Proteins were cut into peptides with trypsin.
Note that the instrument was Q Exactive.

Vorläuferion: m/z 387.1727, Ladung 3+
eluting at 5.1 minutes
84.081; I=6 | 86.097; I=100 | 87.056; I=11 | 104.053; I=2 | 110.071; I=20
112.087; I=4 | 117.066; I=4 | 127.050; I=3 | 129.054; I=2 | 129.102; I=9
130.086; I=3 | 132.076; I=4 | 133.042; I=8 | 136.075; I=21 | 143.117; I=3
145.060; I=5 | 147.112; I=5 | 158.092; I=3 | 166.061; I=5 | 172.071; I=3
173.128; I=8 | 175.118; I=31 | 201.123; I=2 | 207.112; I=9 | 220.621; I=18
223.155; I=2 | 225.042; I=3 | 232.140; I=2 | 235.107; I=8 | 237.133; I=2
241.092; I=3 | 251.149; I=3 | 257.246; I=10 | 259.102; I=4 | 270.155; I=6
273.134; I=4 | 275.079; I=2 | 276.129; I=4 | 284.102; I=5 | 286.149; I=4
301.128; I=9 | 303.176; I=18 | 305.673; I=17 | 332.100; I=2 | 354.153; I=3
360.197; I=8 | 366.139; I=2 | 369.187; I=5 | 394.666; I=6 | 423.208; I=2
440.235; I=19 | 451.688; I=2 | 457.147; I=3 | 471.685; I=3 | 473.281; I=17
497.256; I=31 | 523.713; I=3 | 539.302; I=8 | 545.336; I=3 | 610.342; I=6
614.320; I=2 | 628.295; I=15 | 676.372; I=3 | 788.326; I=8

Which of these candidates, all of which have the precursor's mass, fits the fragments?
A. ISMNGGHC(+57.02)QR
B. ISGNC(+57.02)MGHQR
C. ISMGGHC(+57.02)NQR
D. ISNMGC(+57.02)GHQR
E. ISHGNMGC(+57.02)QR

Answer: B (ISGNC(+57.02)MGHQR). Matched fragment ions of the b and y series: 4 for A, 11 for B, 4 for C, 7 for D and 4 for E.

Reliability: confident
Identified fragments:
ion	m/z
immonium L/I	86.097
y4	497.256
y1	175.118
immonium H	110.071
y3	440.235
y3 2+	220.621
y2	303.176
y5	628.295
immonium N	87.056
y6	788.326
a2	173.128
immonium C(cam)	133.042
y6 2+	394.666
int. SG	145.060
int. SGN	259.102
y2-NH3	286.149
int. SG-CO	117.066
immonium R-NH3	112.087
int. GN	172.071
int. SGN-H2O	241.092
int. SG-H2O	127.050
y9 2+	523.713
y1-NH3	158.092
y8-NH3 2+	471.685
y7 2+	451.688
int. GNC(+57.02)	332.100
b2	201.123
int. NC(+57.02)	275.079
immonium M	104.053
y3-NH3	423.208